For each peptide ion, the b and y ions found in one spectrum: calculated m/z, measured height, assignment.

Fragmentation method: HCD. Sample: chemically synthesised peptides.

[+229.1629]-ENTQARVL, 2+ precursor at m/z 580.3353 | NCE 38
132.10 7 y1
231.17 16 y2
359.21 17 b1
387.27 8 y3
458.31 7 y4
465.25 100 b6(2+)
473.26 11 b2
514.79 16 b7(2+)
574.30 23 b3
586.37 7 y5
687.41 8 y6
702.36 44 b4
773.40 25 b5
801.46 21 y7

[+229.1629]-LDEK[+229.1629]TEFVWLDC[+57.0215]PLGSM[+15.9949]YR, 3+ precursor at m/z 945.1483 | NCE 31
175.12 7 y1
338.18 3 y2
343.25 8 b1
420.21 3 y7(2+)
458.28 17 b2
472.79 7 b4(2+)
485.22 2 y3
500.22 2 y8(2+)
523.32 5 b5(2+)
572.25 2 y4
587.32 7 b3
587.84 39 b6(2+)
629.27 9 y5
661.37 53 b7(2+)
707.32 3 y11(2+)
710.91 100 b8(2+)
742.36 3 y6
803.95 58 b9(2+)
839.41 23 y7
860.49 38 b10(2+)
918.00 86 b11(2+)
998.02 25 b12(2+)
999.44 38 y8
1103.09 8 b14(2+)
1114.47 24 y9
1124.06 3 y16(2+)
1131.60 4 b15(2+)
1174.67 4 b6
1175.11 2 b16(2+)
1188.58 8 y17(2+)
1227.55 17 y10
1246.10 4 y18(2+)
1321.74 5 b7
1330.16 4 b18(2+)
1413.63 16 y11
1420.81 10 b8
1512.70 3 y12
1606.89 3 b9
1659.77 4 y13

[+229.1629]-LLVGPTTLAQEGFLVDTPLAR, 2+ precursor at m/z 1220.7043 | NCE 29
175.12 10 y1
246.16 2 y2
343.25 36 b1
456.34 55 b2
555.41 86 b3
557.34 100 y5
612.43 39 b4
672.37 12 y6
771.44 6 y7
810.53 6 b6
884.52 7 y8
911.58 10 b7
914.99 2 y17(2+)
943.50 4 y18(2+)
993.04 3 y19(2+)
1024.66 15 b8
1031.59 2 y9
1049.58 4 y20(2+)
1088.61 22 y10
1095.70 12 b9
1217.65 9 y11
1223.76 8 b10
1345.71 10 y12
1352.80 15 b11
1409.82 3 b12
1416.75 20 y13
1529.83 9 y14
1556.89 6 b13
1630.88 5 y15
1669.97 5 b14
1731.93 2 y16
1769.04 6 b15
1828.98 22 y17
1884.07 34 b16
1886.00 51 y18
1985.07 20 y19

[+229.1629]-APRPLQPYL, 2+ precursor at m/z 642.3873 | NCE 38
132.10 4 y1
295.17 55 y2
301.21 75 b1
326.21 4 b4(2+)
382.75 24 b5(2+)
392.22 78 y3
446.78 100 b6(2+)
495.31 76 b7(2+)
520.28 4 y4
554.36 14 b3
576.84 57 b8(2+)
651.41 3 b4
730.41 7 y6
764.50 18 b5
892.56 57 b6
983.57 69 y8

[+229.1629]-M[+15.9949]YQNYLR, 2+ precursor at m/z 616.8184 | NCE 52
175.12 100 y1
288.20 15 y2
377.21 13 b1
451.27 6 y3
540.27 5 b2
565.31 4 y4
668.33 2 b3
693.37 4 y5
782.37 4 b4
856.43 7 y6

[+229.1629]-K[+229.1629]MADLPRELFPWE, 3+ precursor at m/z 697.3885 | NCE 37
148.06 10 y1
294.22 13 b1(2+)
334.14 27 y2
359.74 8 b2(2+)
395.26 9 b3(2+)
431.19 39 y3
452.77 100 b4(2+)
509.31 20 b5(2+)
557.84 2 b6(2+)
578.26 4 y4
587.43 5 b1
635.89 8 b7(2+)
700.41 20 b8(2+)
756.95 36 b9(2+)
789.51 1 b3
830.49 65 b10(2+)
879.01 3 b11(2+)
904.53 24 b4
972.05 4 b12(2+)
1017.62 6 b5
1073.54 10 y8
1186.63 20 y9
1301.65 3 y10
1372.69 2 y11

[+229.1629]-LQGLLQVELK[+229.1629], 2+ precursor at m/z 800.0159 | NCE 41
343.25 100 b1
376.28 87 y1
471.31 68 b2
489.36 64 y2
528.33 86 b3
618.40 44 y3
641.42 88 b4
717.47 31 y4
754.50 51 b5
845.53 19 y5
882.56 54 b6
958.61 16 y6
981.63 17 b7
1071.70 4 y7
1110.67 19 b8
1128.72 10 y8
1223.76 4 b9
1256.78 5 y9

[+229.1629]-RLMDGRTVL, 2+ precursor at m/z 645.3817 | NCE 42
132.10 5 y1
231.17 10 y2
373.22 73 b4(2+)
386.27 29 b1
479.78 15 b6(2+)
499.36 6 b2
530.30 9 b7(2+)
545.34 100 y5
579.83 29 b8(2+)
630.40 13 b3
660.37 18 y6
745.42 58 b4
791.41 10 y7
904.49 13 y8